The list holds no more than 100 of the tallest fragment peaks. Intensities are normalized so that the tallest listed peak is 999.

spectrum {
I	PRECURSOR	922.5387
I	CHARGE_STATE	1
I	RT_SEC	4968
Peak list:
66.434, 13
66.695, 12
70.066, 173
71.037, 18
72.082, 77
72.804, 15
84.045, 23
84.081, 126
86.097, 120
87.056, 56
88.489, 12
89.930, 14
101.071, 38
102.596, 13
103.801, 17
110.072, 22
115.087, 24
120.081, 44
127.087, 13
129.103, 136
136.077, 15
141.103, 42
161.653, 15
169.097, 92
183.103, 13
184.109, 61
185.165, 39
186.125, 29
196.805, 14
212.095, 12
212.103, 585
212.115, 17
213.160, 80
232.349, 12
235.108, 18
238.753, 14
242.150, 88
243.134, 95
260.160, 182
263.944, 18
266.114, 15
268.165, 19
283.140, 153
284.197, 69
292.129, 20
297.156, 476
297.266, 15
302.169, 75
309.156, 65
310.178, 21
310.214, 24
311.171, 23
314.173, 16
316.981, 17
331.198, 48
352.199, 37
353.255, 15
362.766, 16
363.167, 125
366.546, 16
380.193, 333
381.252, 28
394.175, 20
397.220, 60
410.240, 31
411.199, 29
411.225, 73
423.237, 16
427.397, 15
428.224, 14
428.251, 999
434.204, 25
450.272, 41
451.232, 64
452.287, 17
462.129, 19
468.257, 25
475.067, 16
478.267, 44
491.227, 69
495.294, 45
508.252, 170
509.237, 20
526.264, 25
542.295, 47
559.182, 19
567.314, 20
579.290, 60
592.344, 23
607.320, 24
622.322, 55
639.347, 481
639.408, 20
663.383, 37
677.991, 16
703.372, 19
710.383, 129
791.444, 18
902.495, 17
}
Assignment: VIAPNPAQL, near certain, 98%
Formula: C42H71N11O12 | Calculated monoisotopic mass: 921.5284 Da | Matched intensity: 73% | Backbone bonds with an ion: 7 of 8 | From protein: Transcriptional repressor p66-beta (GATAD2B, Q8WXI9) | Location: 265-273 | Species: Homo sapiens | Measured neutral mass: 921.531 Da | Order taken from the database: V1-I2
Peak annotations: 70.066 immonium P; 72.082 immonium V; 84.045 immonium Q-NH3; 86.097 immonium L/I; 87.056 immonium N; 101.071 immonium Q; 141.103 internal-AP-CO; 169.097 internal-AP; 184.109 internal-PN-CO; 185.165 a2; 212.103 internal-PN; 213.160 b2; 242.150 y2-H2O; 260.160 y2; 283.140 internal-APN; 284.197 b3; 297.156 internal-PAQ; 309.156 internal-PNP; 331.198 y3; 353.255 a4; 380.193 internal-APNP; 381.252 b4; 410.240 y4-H2O; 411.199 internal-NPAQ; 411.225 y4-NH3; 428.251 y4; 478.267 b5-NH3; 495.294 b5; 508.252 internal-PNPAQ; 542.295 y5; 592.344 b6; 622.322 y6-NH3; 639.347 y6; 663.383 b7; 710.383 y7; 791.444 b8

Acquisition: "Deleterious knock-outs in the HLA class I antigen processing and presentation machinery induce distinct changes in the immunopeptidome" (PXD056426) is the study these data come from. Sample species: Homo sapiens. Conditions of this sample: strain: HAP1; material: cultured cells; extract: HLA class I immunopeptides (W6/32 immunoprecipitation). Data were acquired on peptides that had not been treated with a protease. Run on Q Exactive HF, fragmented with HCD.